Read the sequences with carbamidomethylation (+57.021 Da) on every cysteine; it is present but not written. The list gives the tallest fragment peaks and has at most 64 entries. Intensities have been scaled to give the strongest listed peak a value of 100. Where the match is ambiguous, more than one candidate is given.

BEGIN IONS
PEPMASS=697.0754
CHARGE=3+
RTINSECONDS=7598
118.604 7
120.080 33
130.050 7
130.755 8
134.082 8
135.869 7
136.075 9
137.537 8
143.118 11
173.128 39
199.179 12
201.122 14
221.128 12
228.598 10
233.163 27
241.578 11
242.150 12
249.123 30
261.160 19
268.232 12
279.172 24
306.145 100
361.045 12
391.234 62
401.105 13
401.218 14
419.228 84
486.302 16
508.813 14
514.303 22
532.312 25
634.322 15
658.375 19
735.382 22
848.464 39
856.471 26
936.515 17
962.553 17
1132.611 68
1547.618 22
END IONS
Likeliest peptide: SLLQMLLLHAIPTPVISDK
Confidence: 0.45
Matched peaks:
m/z 658.375: y6
m/z 856.471: y8
m/z 201.122: b2
m/z 173.128: a2

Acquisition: The analysed material came from Staphylococcus aureus. The proteins were cleaved with trypsin. Spectrometer: Orbitrap Fusion Lumos.